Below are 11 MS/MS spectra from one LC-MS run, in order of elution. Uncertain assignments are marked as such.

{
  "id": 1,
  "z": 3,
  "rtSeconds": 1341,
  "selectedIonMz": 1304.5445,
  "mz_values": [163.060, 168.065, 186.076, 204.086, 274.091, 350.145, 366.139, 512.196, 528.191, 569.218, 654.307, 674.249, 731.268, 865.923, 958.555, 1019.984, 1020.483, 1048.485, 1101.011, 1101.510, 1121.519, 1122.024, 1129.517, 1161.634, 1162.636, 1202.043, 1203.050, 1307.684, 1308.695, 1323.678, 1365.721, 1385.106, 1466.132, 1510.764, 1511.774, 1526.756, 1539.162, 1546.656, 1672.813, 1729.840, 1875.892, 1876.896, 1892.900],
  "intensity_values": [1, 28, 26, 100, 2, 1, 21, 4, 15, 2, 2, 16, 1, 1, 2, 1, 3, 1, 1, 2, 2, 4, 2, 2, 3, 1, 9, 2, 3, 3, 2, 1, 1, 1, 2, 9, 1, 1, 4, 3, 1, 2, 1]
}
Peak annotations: -
Best candidate: unknown
Observed mass: 3910.612 Da

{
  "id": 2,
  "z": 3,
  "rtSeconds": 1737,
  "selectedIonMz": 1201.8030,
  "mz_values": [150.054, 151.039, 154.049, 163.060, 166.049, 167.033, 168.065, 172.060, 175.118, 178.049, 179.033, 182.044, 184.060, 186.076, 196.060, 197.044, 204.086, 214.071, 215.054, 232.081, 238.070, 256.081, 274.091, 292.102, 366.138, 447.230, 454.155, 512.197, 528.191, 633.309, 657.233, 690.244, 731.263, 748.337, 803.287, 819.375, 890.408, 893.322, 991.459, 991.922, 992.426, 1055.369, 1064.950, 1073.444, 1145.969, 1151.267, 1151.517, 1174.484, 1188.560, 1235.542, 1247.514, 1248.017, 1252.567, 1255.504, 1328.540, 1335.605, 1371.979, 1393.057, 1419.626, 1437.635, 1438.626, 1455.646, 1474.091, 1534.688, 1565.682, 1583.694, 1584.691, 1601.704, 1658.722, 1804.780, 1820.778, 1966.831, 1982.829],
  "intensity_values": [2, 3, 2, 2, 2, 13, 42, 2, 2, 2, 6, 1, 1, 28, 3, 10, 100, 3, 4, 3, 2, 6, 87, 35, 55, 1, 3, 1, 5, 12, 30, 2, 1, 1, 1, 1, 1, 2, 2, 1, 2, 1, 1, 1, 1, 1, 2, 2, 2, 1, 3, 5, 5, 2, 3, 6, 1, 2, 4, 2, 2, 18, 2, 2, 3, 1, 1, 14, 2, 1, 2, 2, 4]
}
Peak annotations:
168.065 → HexNAc-2H2O
175.118 → y1
186.076 → HexNAc-H2O
204.086 → HexNAc
274.091 → NeuAc-H2O
292.102 → NeuAc
366.138 → HexHexNAc
447.230 → y4
512.197 → HexHexNAcFuc
528.191 → Hex2HexNAc
633.309 → y5
657.233 → HexHexNAcNeuAc
748.337 → y6
819.375 → y7
890.408 → y8
991.459 → y9
991.922 → Y4(2+)
992.426 → Y4(2+) iso1
1252.567 → Y0
1455.646 → Y1
1601.704 → Y1+Fuc
1658.722 → Y2
1804.780 → Y2+Fuc
1820.778 → Y3
1982.829 → Y4
Best candidate: N[+2350.8304]FTAADWGQSR - 90%
Modifications: an N-glycan of composition HexNAc4Hex5Fuc1NeuAc2 on N1
Monoisotopic mass: 3602.3936 Da
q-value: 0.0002
Observed mass: 3602.387 Da

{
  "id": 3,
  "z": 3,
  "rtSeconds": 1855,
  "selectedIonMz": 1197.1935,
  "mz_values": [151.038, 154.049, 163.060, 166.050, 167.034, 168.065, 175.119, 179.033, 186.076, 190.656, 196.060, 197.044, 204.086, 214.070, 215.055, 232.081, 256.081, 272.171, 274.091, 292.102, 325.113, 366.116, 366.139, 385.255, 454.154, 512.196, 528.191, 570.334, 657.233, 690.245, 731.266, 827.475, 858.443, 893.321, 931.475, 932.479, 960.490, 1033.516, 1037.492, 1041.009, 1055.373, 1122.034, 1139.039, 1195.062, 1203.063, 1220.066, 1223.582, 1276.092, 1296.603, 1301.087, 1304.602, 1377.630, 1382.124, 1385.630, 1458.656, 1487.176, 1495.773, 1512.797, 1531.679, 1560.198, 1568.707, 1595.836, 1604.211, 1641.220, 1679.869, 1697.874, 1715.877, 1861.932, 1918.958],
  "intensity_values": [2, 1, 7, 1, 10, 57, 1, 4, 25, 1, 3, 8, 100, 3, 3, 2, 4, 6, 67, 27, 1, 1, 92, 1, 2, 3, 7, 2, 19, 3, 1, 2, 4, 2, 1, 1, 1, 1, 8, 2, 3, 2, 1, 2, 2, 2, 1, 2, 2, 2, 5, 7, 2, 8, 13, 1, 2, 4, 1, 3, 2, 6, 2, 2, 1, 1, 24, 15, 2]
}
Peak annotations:
168.065 → HexNAc-2H2O
175.119 → y1
186.076 → HexNAc-H2O
204.086 → HexNAc
272.171 → y2
366.139 → HexHexNAc
385.255 → y3
512.196 → HexHexNAcFuc
528.191 → Hex2HexNAc
570.334 → y5
827.475 → y8
858.443 → Y1(2+)
931.475 → Y1+Fuc(2+)
1041.009 → Y3(2+)
1122.034 → Y4(2+)
1203.063 → Y5(2+)
1512.797 → Y0
1715.877 → Y1
1861.932 → Y1+Fuc
1918.958 → Y2
Best candidate: ITDIENGSLANIPR with an N-glycan of about 2077 Da, composition not settled - 90%
Observed mass: 3588.559 Da

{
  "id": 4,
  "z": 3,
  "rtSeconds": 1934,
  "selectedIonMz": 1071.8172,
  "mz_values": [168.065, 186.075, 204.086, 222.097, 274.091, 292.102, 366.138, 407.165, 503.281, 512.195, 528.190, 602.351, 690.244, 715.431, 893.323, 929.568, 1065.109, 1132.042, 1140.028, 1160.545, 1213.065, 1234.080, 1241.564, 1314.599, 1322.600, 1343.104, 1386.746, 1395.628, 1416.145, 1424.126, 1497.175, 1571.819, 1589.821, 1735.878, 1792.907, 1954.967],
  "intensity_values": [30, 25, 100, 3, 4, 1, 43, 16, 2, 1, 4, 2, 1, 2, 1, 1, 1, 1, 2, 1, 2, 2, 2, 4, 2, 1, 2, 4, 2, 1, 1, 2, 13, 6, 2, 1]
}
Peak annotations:
168.065 → HexNAc-2H2O
186.075 → HexNAc-H2O
204.086 → HexNAc
366.138 → HexHexNAc
503.281 → y4
528.190 → Hex2HexNAc
602.351 → y5
715.431 → y6
929.568 → y8
1140.028 → Y5(2+)
1386.746 → Y0
1589.821 → Y1
1792.907 → Y2
1954.967 → Y3
Best candidate: EVNDTLLVNELK plus an N-glycan near 1826 Da; its composition is open, taking the precursor as the M+1 isotope peak - 90%
Observed mass: 3212.430 Da

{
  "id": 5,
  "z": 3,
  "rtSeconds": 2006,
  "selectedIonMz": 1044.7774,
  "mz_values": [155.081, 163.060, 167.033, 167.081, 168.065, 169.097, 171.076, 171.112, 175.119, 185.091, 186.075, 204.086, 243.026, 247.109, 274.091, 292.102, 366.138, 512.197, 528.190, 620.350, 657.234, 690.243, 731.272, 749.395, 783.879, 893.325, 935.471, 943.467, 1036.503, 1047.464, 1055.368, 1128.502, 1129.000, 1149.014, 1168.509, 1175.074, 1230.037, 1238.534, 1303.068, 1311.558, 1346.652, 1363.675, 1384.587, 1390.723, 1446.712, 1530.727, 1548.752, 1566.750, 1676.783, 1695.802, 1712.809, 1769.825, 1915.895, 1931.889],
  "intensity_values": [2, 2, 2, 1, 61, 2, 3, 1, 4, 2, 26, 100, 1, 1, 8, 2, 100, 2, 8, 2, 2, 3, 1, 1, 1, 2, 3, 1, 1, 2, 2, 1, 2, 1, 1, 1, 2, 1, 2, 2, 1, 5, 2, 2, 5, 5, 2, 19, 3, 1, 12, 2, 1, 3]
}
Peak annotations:
168.065 → HexNAc-2H2O
175.119 → y1
186.075 → HexNAc-H2O
204.086 → HexNAc
366.138 → HexHexNAc
512.197 → HexHexNAcFuc
528.190 → Hex2HexNAc
620.350 → y5
749.395 → y6
783.879 → Y1(2+)
935.471 → y7
1047.464 → Y4(2+)
1128.502 → Y5(2+)
1129.000 → Y5(2+) iso1
1363.675 → Y0
1566.750 → Y1
1712.809 → Y1+Fuc
1769.825 → Y2
1915.895 → Y2+Fuc
1931.889 → Y3
Best candidate: NNTVWEFANIR plus an N-glycan near 1769 Da; its composition is open - 90%
Observed mass: 3131.310 Da

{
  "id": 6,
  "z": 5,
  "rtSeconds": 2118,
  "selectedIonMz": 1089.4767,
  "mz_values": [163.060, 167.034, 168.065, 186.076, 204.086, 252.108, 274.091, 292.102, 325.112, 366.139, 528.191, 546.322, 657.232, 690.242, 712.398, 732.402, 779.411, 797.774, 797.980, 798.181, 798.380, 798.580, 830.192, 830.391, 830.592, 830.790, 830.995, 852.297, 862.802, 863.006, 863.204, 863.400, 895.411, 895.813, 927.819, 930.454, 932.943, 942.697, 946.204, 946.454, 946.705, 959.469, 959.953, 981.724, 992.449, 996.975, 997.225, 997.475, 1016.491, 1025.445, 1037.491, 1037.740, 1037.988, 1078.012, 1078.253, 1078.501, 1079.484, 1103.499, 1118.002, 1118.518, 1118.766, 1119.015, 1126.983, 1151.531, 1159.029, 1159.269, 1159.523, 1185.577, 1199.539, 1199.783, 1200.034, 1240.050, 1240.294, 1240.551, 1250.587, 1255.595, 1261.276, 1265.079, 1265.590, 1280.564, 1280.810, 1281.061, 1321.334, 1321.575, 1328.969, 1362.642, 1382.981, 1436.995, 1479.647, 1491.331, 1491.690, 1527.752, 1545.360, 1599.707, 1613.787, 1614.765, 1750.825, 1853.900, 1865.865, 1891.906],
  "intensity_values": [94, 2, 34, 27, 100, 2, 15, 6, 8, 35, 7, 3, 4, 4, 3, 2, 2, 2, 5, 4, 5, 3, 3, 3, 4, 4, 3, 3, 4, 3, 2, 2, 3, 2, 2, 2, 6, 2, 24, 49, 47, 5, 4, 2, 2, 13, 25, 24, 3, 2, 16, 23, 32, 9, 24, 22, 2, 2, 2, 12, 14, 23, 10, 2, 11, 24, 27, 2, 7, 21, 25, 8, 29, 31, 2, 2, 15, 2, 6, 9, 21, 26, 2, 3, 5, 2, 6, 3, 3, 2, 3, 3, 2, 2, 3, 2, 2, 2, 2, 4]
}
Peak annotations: -
Best candidate: unknown
Observed mass: 5442.347 Da

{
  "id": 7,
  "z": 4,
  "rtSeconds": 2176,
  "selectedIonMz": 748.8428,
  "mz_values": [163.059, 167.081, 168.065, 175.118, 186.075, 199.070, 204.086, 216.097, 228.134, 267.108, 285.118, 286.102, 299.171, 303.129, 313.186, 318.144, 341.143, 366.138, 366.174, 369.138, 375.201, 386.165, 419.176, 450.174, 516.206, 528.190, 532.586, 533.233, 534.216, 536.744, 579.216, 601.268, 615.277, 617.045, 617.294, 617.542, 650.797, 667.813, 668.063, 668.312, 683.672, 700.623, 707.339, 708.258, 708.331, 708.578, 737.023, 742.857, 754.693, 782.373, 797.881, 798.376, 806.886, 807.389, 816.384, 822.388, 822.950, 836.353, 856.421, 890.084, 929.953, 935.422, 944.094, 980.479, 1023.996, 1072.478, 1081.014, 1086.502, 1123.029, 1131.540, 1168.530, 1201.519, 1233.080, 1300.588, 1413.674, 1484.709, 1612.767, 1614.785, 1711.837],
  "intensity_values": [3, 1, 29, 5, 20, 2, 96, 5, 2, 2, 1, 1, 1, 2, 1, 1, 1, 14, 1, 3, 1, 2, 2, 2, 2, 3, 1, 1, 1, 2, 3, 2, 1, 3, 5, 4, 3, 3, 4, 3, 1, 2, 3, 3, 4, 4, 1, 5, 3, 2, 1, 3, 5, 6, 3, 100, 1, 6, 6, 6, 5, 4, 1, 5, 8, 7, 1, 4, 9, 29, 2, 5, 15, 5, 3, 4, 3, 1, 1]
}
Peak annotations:
168.065 → HexNAc-2H2O
175.118 → y1
186.075 → HexNAc-H2O
199.070 → b2-17
204.086 → HexNAc
216.097 → b2
228.134 → int. VQ
267.108 → int. EH
285.118 → b3-18
286.102 → b3-17
299.171 → int. VQA
303.129 → b3
313.186 → int. QAL
366.138 → HexHexNAc
366.174 → int. VEH
375.201 → int. FVQ
386.165 → b4-18
450.174 → y3
528.190 → Hex2HexNAc
533.233 → b5-18
534.216 → b5-17
536.744 → y8(2+)
579.216 → y4
601.268 → y9(2+)
617.045 → Y1(4+)
617.294 → Y1(4+) iso1
617.542 → Y1(4+) iso2
650.797 → y10(2+)
667.813 → Y2(4+)
668.063 → Y2(4+) iso1
668.312 → Y2(4+) iso2
707.339 → y11(2+)
708.258 → y5
708.331 → Y3(4+)
708.578 → Y3(4+) iso1
742.857 → y12(2+)
754.693 → Y0(3+)
797.881 → y13-18(2+)
798.376 → y13-17(2+)
806.886 → y13(2+)
807.389 → y13(2+) iso1
822.388 → Y1(3+)
836.353 → y6
856.421 → y14(2+)
890.084 → Y2(3+)
929.953 → y15(2+)
935.422 → y7
944.094 → Y3(3+)
980.479 → y16(2+)
1023.996 → y17(2+)
1072.478 → y8
1081.014 → y18(2+)
1131.540 → Y0(2+)
1201.519 → y9
1233.080 → Y1(2+)
1300.588 → y10
1413.674 → y11
1484.709 → y12
1612.767 → y13
1711.837 → y14
Best candidate: TN[+730.2644]STFVQALVEHVKEEC[+57.0215]DR - 90%
Modifications: an N-glycan of composition HexNAc2Hex2 on N2 and carbamidomethylation on C17
Monoisotopic mass: 2991.3390 Da
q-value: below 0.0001
Observed mass: 2991.342 Da

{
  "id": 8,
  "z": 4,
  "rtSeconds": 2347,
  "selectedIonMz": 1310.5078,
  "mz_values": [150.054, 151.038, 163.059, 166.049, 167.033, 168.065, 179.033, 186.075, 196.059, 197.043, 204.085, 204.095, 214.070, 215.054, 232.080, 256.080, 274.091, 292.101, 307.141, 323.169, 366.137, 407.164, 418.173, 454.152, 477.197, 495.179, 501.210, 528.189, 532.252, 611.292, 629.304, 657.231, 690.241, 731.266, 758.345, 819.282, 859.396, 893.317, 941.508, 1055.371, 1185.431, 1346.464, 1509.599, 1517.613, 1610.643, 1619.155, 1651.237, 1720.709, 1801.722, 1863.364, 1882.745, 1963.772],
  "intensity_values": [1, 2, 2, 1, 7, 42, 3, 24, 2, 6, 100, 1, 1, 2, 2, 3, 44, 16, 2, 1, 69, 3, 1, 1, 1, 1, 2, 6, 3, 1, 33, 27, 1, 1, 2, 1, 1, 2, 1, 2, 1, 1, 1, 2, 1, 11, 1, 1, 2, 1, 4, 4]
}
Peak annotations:
168.065 → HexNAc-2H2O
186.075 → HexNAc-H2O
204.085 → HexNAc
274.091 → NeuAc-H2O
292.101 → NeuAc
307.141 → y2
323.169 → int. PPQ
366.137 → HexHexNAc
418.173 → y3-17
477.197 → b4
528.189 → Hex2HexNAc
532.252 → y4
629.304 → y5
657.231 → HexHexNAcNeuAc
758.345 → y6
859.396 → y7
1185.431 → b10
1517.613 → Y0(2+)
1619.155 → Y1(2+)
1801.722 → Y3(2+)
1882.745 → Y4(2+)
1963.772 → Y5(2+)
Best candidate: SPYEMFGDEEVM[+15.9949]C[+57.0215]LNGN[+2204.7724]WTEPPQC[+57.0215]K - 90%
Modifications: oxidation on M12, carbamidomethylation on C13, an N-glycan of composition HexNAc4Hex5NeuAc2 on N17 and carbamidomethylation on C24
Monoisotopic mass: 5238.0014 Da
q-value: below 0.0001
Observed mass: 5238.002 Da

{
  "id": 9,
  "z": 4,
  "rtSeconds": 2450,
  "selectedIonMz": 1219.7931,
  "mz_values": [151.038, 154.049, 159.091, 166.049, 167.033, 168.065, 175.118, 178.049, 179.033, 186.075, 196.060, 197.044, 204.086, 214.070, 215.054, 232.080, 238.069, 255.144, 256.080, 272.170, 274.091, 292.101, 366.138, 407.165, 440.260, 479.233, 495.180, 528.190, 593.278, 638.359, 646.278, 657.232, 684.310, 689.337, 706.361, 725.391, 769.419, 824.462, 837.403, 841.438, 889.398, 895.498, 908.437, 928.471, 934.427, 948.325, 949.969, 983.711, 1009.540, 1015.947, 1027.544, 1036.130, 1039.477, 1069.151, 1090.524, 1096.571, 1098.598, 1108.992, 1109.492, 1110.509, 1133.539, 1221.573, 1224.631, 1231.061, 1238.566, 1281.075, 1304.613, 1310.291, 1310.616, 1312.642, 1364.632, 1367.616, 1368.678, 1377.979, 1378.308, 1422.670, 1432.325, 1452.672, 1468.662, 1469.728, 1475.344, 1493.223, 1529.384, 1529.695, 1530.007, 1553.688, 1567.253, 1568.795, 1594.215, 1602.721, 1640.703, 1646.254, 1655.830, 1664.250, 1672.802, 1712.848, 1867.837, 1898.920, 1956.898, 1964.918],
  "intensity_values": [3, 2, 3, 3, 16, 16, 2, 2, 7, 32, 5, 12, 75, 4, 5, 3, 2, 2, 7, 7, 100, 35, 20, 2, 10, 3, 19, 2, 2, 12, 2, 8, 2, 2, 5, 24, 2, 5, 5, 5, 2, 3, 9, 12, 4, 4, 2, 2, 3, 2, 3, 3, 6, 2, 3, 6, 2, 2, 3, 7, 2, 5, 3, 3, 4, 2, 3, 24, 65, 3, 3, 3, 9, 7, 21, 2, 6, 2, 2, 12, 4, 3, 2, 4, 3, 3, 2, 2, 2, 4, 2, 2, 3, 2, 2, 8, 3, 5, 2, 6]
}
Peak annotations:
159.091 → imm. W
168.065 → HexNAc-2H2O
175.118 → y1
186.075 → HexNAc-H2O
204.086 → HexNAc
255.144 → y2-17
272.170 → y2
274.091 → NeuAc-H2O
292.101 → NeuAc
366.138 → HexHexNAc
440.260 → y4
479.233 → b5
593.278 → b6
638.359 → y6
657.232 → HexHexNAcNeuAc
684.310 → b13(2+)
689.337 → b7-17
706.361 → b7
725.391 → y7
824.462 → y8
837.403 → b8
895.498 → y9
908.437 → b9
934.427 → b18(2+)
949.969 → y19(2+)
1009.540 → y10
1015.947 → b19(2+)
1039.477 → b10
1096.571 → y11
1108.992 → b20(2+)
1109.492 → b20(2+) iso1
1110.509 → b11
1224.631 → y12
1238.566 → b12
1281.075 → b24(2+)
1367.616 → b13
1368.678 → y14
1377.979 → Y1(3+)
1378.308 → Y1(3+) iso1
1468.662 → b14
1469.728 → y15
1568.795 → y16
1594.215 → b31-17(2+)
1602.721 → b31(2+)
1640.703 → b16
1655.830 → y17
1712.848 → y18
1867.837 → b18
1898.920 → y19
1964.918 → Y0(2+)
Best candidate: GVAHNNLMAMAQETGDNLYWGSVTGSQSNAVSPTPAPR plus O-linked sugar of composition HexNAc1Hex1NeuAc2 (+947.323 Da), site not determined - 90%
Observed mass: 4875.143 Da

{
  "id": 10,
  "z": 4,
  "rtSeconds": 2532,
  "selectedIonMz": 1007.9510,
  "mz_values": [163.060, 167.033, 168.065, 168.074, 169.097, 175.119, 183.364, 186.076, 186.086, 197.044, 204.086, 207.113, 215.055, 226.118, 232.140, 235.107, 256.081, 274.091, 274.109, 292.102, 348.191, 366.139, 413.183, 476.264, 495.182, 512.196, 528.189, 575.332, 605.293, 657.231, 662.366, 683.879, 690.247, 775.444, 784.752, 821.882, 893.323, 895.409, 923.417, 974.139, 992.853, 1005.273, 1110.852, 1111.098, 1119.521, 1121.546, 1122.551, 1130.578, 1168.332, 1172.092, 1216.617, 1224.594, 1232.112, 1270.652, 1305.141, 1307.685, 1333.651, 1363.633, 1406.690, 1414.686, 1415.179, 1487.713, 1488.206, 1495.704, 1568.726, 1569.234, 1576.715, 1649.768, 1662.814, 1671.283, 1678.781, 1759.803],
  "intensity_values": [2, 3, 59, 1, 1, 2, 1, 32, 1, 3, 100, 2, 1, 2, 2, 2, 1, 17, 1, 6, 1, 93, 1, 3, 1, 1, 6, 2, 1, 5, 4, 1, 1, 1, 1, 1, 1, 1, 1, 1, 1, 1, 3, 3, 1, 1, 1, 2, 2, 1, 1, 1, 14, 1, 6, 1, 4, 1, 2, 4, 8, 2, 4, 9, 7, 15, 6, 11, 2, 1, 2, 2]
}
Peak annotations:
168.065 → HexNAc-2H2O
175.119 → y1
186.076 → HexNAc-H2O
204.086 → HexNAc
207.113 → a2
232.140 → y2
235.107 → b2
348.191 → b3
366.139 → HexHexNAc
476.264 → y4
512.196 → HexHexNAcFuc
528.189 → Hex2HexNAc
575.332 → y5
605.293 → b5
662.366 → y6
775.444 → y7
1130.578 → Y0(2+)
1232.112 → Y1(2+)
1305.141 → Y1+Fuc(2+)
1333.651 → Y2(2+)
1406.690 → Y2+Fuc(2+)
1414.686 → Y3(2+)
1415.179 → Y3(2+) iso1
1495.704 → Y4(2+)
Best candidate: AYIQEFQEFSKNISVMLGR plus an N-glycan near 1769 Da; its composition is open - 90%
Observed mass: 4027.775 Da

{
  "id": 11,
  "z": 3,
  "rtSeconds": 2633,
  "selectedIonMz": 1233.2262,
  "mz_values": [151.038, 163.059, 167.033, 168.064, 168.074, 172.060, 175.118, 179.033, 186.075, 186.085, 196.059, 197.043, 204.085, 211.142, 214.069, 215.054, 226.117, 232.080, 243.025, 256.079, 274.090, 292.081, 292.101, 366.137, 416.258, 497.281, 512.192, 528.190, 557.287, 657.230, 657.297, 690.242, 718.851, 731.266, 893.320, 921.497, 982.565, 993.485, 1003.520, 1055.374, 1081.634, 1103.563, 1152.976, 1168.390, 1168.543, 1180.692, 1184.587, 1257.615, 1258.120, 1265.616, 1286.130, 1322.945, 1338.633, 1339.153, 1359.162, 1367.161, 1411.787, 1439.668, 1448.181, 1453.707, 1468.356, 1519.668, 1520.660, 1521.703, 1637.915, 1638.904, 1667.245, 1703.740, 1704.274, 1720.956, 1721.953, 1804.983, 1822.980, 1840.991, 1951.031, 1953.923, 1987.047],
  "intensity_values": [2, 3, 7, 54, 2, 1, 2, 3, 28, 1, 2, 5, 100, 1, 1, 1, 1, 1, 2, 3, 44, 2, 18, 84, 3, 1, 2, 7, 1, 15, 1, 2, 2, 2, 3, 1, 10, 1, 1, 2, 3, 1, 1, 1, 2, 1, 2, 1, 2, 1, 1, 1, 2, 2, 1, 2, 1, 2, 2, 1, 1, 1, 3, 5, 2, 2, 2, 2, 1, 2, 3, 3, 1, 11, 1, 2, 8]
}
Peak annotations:
168.064 → HexNAc-2H2O
175.118 → y1
186.075 → HexNAc-H2O
204.085 → HexNAc
226.117 → int. PQ
274.090 → NeuAc-H2O
292.101 → NeuAc
366.137 → HexHexNAc
416.258 → y3
512.192 → HexHexNAcFuc
528.190 → Hex2HexNAc
557.287 → b5
657.230 → HexHexNAcNeuAc
982.565 → y8
1081.634 → y9
1103.563 → Y3(2+)
1180.692 → y10
1184.587 → Y4(2+)
1265.616 → Y5(2+)
1637.915 → Y0
1840.991 → Y1
1987.047 → Y1+Fuc
Best candidate: N[+2059.7349]LTEVVPQLLDQLR - 90%
Modifications: an N-glycan of composition HexNAc4Hex5Fuc1NeuAc1 on N1
Monoisotopic mass: 3696.6498 Da
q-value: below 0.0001
Observed mass: 3696.657 Da

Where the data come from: Protease for the digest: trypsin. Which fragmentation method? HCD.